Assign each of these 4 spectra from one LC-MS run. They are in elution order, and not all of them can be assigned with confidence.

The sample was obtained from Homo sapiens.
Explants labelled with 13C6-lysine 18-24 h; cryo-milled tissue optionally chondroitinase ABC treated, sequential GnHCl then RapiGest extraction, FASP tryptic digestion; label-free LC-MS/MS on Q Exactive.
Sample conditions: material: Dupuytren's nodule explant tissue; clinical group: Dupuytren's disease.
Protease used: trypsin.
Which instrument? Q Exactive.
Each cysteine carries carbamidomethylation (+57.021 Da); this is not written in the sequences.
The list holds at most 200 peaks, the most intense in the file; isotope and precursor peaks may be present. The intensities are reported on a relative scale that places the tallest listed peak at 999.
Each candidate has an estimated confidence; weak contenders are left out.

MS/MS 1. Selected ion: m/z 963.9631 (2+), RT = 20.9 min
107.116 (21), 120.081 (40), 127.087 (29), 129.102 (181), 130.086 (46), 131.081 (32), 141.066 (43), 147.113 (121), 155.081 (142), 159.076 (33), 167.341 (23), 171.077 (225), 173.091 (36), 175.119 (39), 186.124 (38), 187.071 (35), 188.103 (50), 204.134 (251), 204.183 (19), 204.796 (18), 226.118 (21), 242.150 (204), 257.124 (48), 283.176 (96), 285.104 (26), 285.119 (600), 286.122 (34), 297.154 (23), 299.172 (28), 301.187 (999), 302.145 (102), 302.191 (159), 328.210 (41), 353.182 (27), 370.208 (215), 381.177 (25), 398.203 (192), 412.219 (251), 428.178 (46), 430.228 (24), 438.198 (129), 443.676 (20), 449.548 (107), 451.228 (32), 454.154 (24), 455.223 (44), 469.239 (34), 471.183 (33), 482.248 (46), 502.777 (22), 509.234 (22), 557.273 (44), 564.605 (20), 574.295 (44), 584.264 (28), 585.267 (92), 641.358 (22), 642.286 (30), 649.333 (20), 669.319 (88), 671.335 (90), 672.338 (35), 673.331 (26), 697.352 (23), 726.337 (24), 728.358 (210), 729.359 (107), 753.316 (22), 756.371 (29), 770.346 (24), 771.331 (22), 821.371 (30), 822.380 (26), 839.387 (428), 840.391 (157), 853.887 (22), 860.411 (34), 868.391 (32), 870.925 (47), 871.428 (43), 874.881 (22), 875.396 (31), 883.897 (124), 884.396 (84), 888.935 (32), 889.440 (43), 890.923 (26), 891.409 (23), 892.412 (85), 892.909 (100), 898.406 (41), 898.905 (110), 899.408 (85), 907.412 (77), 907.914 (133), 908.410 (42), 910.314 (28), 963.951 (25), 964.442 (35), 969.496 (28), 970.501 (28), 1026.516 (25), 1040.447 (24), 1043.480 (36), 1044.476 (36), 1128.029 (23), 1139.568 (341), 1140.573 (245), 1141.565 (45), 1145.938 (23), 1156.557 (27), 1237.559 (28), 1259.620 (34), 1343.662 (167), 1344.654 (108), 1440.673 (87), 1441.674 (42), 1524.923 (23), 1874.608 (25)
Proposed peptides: {"GEP(+15.99)GNIGFP(+15.99)GP(+15.99)KGPTGDPGK": 0.70}
Fragment ions: 147.113 = y1, 204.134 = y2, 301.187 = y3, 671.335 = y7, 728.358 = y8, 969.496 = y10, 1026.516 = y11, 1139.568 = y12, 1343.662 = y14, 870.925 = y18++, 187.071 = b2, 471.183 = b5, 584.264 = b6, 129.102 = y1-H2O, 130.086 = y1-NH3, 186.124 = y2-H2O, 283.176 = y3-H2O, 398.203 = y4-H2O, 455.223 = y5-H2O, 454.154 = b5-NH3, 770.346 = b8-H2O, 771.331 = b8-NH3, 853.887 = b18-NH3++, 159.076 = a2, 285.119 = P(+15.99)GN internal, 299.172 = GP(+15.99)K internal, 412.219 = P(+15.99)GP(+15.99)K internal, 469.239 = P(+15.99)GP(+15.99)KG internal, 120.081 = imm F, 286.122 = P(+15.99)GN internal M+1, 302.191 = y3 M+1, 672.338 = y7 M+1, 729.359 = y8 M+1, 871.428 = y18++ M+1, 970.501 = y10 M+1, 1140.573 = y12 M+1, 1344.654 = y14 M+1

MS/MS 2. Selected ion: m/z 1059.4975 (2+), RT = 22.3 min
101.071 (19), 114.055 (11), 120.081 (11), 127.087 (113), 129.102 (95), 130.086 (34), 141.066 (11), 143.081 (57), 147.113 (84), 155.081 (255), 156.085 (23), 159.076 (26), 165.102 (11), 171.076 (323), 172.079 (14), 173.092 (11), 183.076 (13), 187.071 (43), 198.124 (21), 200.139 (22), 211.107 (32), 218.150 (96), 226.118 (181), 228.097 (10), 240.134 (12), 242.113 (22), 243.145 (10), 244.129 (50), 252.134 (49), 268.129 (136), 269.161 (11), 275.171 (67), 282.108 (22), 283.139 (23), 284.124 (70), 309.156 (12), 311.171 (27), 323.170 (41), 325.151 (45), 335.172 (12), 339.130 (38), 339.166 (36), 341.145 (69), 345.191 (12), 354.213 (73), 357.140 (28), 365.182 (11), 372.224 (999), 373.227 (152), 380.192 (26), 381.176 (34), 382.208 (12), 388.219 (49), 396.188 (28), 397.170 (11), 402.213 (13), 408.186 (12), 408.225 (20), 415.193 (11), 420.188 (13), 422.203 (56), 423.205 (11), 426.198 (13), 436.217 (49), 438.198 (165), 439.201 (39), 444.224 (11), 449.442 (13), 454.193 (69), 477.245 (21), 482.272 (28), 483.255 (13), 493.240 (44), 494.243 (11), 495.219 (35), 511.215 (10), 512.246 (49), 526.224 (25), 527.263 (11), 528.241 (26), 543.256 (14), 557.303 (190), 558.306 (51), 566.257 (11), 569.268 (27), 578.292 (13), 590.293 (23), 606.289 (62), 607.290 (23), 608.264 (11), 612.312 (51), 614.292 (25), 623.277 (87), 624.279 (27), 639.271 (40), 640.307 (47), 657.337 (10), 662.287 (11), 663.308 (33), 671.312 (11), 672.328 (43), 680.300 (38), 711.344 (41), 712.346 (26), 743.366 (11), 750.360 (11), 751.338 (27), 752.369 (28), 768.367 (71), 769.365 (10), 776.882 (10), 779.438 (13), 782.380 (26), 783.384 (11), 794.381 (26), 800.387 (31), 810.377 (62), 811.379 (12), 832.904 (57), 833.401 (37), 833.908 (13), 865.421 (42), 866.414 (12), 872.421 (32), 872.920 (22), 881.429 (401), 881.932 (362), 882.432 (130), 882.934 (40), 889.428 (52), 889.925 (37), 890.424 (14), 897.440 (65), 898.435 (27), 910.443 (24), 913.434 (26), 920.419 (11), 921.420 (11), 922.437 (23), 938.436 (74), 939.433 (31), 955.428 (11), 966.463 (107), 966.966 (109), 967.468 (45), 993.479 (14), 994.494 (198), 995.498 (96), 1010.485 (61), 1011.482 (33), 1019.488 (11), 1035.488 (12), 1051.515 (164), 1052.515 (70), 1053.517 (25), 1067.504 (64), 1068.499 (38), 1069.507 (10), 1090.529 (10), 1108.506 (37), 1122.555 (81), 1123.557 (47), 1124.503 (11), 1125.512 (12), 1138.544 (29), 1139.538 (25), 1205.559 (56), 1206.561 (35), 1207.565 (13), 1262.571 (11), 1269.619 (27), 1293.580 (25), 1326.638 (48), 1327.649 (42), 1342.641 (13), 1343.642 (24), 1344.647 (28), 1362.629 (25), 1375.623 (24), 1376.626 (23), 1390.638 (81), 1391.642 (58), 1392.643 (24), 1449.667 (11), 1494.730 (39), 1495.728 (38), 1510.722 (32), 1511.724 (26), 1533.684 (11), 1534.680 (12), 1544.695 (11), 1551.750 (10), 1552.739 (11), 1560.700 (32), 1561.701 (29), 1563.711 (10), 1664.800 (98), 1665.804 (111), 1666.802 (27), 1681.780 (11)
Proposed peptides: {"GEP(+15.99)GPP(+15.99)GPAGFAGPPGADGQPGAK": 0.70}
Fragment ions: 147.113 = y1, 218.150 = y2, 275.171 = y3, 372.224 = y4, 557.303 = y6, 672.328 = y7, 743.366 = y8, 800.387 = y9, 897.440 = y10, 994.494 = y11, 1051.515 = y12, 1122.555 = y13, 1269.619 = y14, 1326.638 = y15, 1494.730 = y17, 1551.750 = y18, 1664.800 = y19, 832.904 = y19++, 881.429 = y20++, 966.463 = y22++, 187.071 = b2, 357.140 = b4, 454.193 = b5, 1124.503 = b13, 1375.623 = b16, 129.102 = y1-H2O, 130.086 = y1-NH3, 200.139 = y2-H2O, 354.213 = y4-H2O, 483.255 = y5-NH3, 782.380 = y9-H2O, 872.421 = y20-H2O++, 282.108 = b3-H2O, 339.130 = b4-H2O, 159.076 = a2, 426.198 = a5, 127.087 = GP-CO internal, 143.081 = P(+15.99)G-CO internal, 155.081 = GP internal, 171.076 = P(+15.99)G internal, 198.124 = QP-CO internal, 211.107 = PP(+15.99) internal, 226.118 = QP internal, 252.134 = GPP internal, 268.129 = P(+15.99)GP internal, 283.139 = GQP internal, 309.156 = GPPG internal, 323.170 = AGPP internal, 325.151 = GPP(+15.99)G internal, 339.166 = P(+15.99)GPA internal, 341.145 = PGAD internal, 365.182 = PP(+15.99)GP internal, 381.176 = P(+15.99)GPP(+15.99) internal, 396.188 = P(+15.99)GPAG internal, 397.170 = EP(+15.99)GP internal, 436.217 = PP(+15.99)GPA internal, 438.198 = P(+15.99)GPP(+15.99)G internal, 444.224 = PAGFA internal, 493.240 = PP(+15.99)GPAG internal, 495.219 = PPGADG internal, 526.224 = PGADGQ internal, 543.256 = P(+15.99)GPAGF internal, 101.071 = imm Q, 120.081 = imm F, 156.085 = GP internal M+1, 172.079 = P(+15.99)G internal M+1, 373.227 = y4 M+1, 439.201 = P(+15.99)GPP(+15.99)G internal M+1, 494.243 = PP(+15.99)GPAG internal M+1, 558.306 = y6 M+1, 783.384 = y9-H2O M+1, 833.401 = y19++ M+1, 833.908 = y19++ M+2, 872.920 = y20-H2O++ M+1, 881.932 = y20++ M+1, 882.432 = y20++ M+2, 882.934 = y20++ M+3, 966.966 = y22++ M+1, 967.468 = y22++ M+2, 995.498 = y11 M+1, 1052.515 = y12 M+1, 1053.517 = y12 M+2, 1123.557 = y13 M+1, 1125.512 = b13 M+1, 1327.649 = y15 M+1, 1376.626 = b16 M+1, 1495.728 = y17 M+1, 1665.804 = y19 M+1, 1666.802 = y19 M+2

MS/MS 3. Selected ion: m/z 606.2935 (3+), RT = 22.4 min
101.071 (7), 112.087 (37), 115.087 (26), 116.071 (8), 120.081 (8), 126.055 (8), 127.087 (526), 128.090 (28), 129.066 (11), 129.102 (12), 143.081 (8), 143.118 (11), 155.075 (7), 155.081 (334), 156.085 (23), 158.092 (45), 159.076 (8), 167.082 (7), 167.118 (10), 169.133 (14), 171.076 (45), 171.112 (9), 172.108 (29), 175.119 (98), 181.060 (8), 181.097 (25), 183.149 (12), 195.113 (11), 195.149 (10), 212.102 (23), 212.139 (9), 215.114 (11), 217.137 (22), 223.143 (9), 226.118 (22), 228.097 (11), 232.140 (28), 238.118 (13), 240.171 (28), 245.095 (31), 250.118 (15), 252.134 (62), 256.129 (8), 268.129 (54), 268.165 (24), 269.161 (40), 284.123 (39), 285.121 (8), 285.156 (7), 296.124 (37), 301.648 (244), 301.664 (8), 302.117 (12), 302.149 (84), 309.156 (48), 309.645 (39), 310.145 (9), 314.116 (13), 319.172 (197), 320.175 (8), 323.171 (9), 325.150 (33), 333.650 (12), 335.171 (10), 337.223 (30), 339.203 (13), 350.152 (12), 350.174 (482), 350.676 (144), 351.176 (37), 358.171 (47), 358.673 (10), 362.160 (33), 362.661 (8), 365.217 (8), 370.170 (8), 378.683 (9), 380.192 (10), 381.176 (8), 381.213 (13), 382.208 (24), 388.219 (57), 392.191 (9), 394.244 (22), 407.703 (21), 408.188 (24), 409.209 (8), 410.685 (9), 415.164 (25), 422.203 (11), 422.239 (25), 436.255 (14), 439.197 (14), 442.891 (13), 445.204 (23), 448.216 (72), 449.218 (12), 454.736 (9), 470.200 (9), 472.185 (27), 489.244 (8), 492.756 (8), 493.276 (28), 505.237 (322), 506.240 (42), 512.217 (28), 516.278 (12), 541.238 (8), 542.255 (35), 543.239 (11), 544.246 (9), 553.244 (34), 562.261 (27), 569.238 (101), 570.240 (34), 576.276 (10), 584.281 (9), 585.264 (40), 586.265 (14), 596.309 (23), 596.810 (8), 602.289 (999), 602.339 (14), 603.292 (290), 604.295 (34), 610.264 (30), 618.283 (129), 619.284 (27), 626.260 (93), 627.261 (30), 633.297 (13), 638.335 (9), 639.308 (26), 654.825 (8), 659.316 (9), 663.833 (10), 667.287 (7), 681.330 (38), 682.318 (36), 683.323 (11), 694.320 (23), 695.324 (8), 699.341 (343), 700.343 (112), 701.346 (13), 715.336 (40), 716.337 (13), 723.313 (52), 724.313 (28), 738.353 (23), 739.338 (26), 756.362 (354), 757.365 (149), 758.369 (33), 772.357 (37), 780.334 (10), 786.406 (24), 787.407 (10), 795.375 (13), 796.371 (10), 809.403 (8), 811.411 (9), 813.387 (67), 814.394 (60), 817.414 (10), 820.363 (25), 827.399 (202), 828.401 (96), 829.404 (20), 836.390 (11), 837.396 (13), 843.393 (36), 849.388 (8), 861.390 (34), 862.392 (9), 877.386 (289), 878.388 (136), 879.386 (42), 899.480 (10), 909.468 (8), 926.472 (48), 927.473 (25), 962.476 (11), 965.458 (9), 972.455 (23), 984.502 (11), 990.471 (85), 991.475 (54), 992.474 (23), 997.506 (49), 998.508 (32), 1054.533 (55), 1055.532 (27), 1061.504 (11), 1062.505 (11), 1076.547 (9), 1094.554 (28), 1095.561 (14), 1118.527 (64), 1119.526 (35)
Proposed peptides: {"GPP(+15.99)GPM(+15.99)GPPGLAGPPGESGR": 0.40, "GPP(+15.99)GP(+15.99)MGPPGLAGPPGESGR": 0.25}
Fragment ions, assuming the first: 175.119 = y1, 232.140 = y2, 319.172 = y3, 448.216 = y4, 505.237 = y5, 602.289 = y6, 301.648 = y6++, 699.341 = y7, 350.174 = y7++, 756.362 = y8, 378.683 = y8++, 827.399 = y9, 997.506 = y11, 1094.554 = y12, 596.309 = y13++, 155.081 = b2, 268.129 = b3, 325.150 = b4, 422.203 = b5, 569.238 = b6, 626.260 = b7, 723.313 = b8, 820.363 = b9, 877.386 = b10, 990.471 = b11, 1061.504 = b12, 1118.527 = b13, 158.092 = y1-NH3, 215.114 = y2-NH3, 584.281 = y6-H2O, 585.264 = y6-NH3, 681.330 = y7-H2O, 682.318 = y7-NH3, 738.353 = y8-H2O, 739.338 = y8-NH3, 370.170 = y8-NH3++, 1076.547 = y12-H2O, 250.118 = b3-H2O, 562.261 = b7-CH4SO, 659.316 = b8-CH4SO, 813.387 = b10-CH4SO, 926.472 = b11-CH4SO, 972.455 = b11-H2O, 1054.533 = b13-CH4SO, 127.087 = a2, 849.388 = a10, 962.476 = a11, 101.071 = AG-CO internal, 129.066 = AG internal, 143.081 = P(+15.99)G-CO internal, 143.118 = GL-CO internal, 167.118 = PP-CO internal, 171.076 = P(+15.99)G internal, 171.112 = GL internal, 195.113 = PP internal, 226.118 = AGP internal, 245.095 = PM(+15.99) internal, 252.134 = GPP internal, 268.165 = PGL internal, 284.123 = PGE internal, 302.117 = GPM(+15.99) internal, 309.156 = GPPG internal, 323.171 = AGPP internal, 339.203 = PGLA internal, 365.217 = PPGL internal, 381.176 = PPGE internal, 415.164 = P(+15.99)GPM(+15.99) internal, 436.255 = PPGLA internal, 472.185 = P(+15.99)GPM(+15.99)G internal, 493.276 = PPGLAG internal, 512.217 = PP(+15.99)GPM(+15.99) internal, 553.244 = PM(+15.99)GPPG internal, 112.087 = imm R-NH3, 128.090 = a2 M+1, 156.085 = b2 M+1, 302.149 = y6++ M+1, 320.175 = y3 M+1, 350.676 = y7++ M+1, 351.176 = y7++ M+2, 449.218 = y4 M+1, 506.240 = y5 M+1, 570.240 = b6 M+1, 586.265 = y6-NH3 M+1, 596.810 = y13++ M+1, 603.292 = y6 M+1, 604.295 = y6 M+2, 627.261 = b7 M+1, 683.323 = y7-NH3 M+1, 700.343 = y7 M+1, 701.346 = y7 M+2, 724.313 = b8 M+1, 757.365 = y8 M+1, 758.369 = y8 M+2, 814.394 = b10-CH4SO M+1, 828.401 = y9 M+1, 829.404 = y9 M+2, 878.388 = b10 M+1, 879.386 = b10 M+2, 927.473 = b11-CH4SO M+1, 991.475 = b11 M+1, 992.474 = b11 M+2, 998.508 = y11 M+1, 1055.532 = b13-CH4SO M+1, 1062.505 = b12 M+1, 1095.561 = y12 M+1, 1119.526 = b13 M+1

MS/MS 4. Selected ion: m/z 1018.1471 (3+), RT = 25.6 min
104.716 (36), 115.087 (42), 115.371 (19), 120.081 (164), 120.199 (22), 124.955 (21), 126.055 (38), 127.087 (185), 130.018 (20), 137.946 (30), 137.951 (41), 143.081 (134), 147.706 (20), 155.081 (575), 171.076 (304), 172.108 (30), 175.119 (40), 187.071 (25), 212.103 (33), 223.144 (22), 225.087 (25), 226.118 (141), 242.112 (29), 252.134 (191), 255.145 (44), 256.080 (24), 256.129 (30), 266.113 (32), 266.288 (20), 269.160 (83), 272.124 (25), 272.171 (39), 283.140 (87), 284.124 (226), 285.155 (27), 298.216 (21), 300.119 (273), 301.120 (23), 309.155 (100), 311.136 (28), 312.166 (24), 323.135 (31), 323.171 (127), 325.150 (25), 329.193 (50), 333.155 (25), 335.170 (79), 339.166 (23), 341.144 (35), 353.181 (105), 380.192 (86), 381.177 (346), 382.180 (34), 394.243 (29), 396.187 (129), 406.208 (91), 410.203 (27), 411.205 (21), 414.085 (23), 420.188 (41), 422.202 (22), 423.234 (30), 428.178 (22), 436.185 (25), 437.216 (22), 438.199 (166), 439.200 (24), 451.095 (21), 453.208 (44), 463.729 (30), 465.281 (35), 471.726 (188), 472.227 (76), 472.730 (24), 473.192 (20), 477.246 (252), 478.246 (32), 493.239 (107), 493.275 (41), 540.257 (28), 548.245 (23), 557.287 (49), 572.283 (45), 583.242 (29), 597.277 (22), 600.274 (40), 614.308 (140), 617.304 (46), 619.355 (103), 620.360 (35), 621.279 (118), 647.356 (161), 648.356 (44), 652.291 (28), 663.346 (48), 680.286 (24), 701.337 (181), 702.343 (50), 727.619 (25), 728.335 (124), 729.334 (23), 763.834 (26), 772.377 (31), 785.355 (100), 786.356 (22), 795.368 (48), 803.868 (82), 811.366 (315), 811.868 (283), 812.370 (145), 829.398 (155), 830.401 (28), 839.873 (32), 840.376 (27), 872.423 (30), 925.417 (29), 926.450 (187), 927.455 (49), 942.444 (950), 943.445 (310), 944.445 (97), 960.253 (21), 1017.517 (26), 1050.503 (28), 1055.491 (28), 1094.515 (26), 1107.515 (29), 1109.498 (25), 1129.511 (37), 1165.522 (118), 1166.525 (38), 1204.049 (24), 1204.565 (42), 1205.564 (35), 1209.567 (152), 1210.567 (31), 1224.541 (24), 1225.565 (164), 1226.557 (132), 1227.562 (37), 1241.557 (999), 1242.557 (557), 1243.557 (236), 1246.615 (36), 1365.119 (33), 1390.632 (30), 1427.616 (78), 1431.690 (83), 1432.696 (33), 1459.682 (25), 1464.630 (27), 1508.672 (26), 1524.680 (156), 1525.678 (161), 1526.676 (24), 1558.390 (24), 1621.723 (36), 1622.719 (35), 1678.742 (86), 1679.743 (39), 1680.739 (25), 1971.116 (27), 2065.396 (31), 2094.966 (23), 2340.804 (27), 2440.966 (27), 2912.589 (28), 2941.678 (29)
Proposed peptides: {"GLP(+15.99)GPPGAPGPQGFQGPPGEP(+15.99)GEP(+15.99)GASGPMGPR": 0.60, "GLPGPP(+15.99)GAPGPQGFQGPPGEP(+15.99)GEP(+15.99)GASGPMGPR": 0.05}
Fragment ions, assuming the first: 175.119 = y1, 272.171 = y2, 329.193 = y3, 557.287 = y5, 614.308 = y6, 701.337 = y7, 772.377 = y8, 829.398 = y9, 942.444 = y10, 471.726 = y10++, 1241.557 = y13, 621.279 = y13++, 1427.616 = y15, 1524.680 = y16, 1621.723 = y17, 811.366 = y17++, 1678.742 = y18, 839.873 = y18++, 663.346 = b8, 1246.615 = b14, 1431.690 = b16, 255.145 = y2-NH3, 312.166 = y3-NH3, 540.257 = y5-NH3, 597.277 = y6-NH3, 925.417 = y10-NH3, 1224.541 = y13-NH3, 1109.498 = y23-H2O++, 323.171 = b4-H2O, 226.118 = PGA internal, 242.112 = P(+15.99)GA internal, 252.134 = GPP internal, 266.113 = PGE-H2O internal, 283.140 = GPQ internal, 284.124 = PGE internal, 300.119 = GEP(+15.99) internal, 309.155 = GPPG internal, 333.155 = QGF internal, 380.192 = PGPQ internal, 381.177 = PPGE internal, 422.202 = P(+15.99)GPPG internal, 437.216 = PGPQG internal, 477.246 = PPGAPG internal, 493.239 = P(+15.99)GPPGA internal, 120.081 = imm F, 301.120 = GEP(+15.99) internal M+1, 382.180 = PPGE internal M+1, 472.227 = y10++ M+1, 472.730 = y10++ M+2, 478.246 = PPGAPG internal M+1, 702.343 = y7 M+1, 811.868 = y17++ M+1, 812.370 = y17++ M+2, 830.401 = y9 M+1, 840.376 = y18++ M+1, 943.445 = y10 M+1, 944.445 = y10 M+2, 1242.557 = y13 M+1, 1243.557 = y13 M+2, 1432.696 = b16 M+1, 1525.678 = y16 M+1, 1526.676 = y16 M+2, 1622.719 = y17 M+1, 1679.743 = y18 M+1, 1680.739 = y18 M+2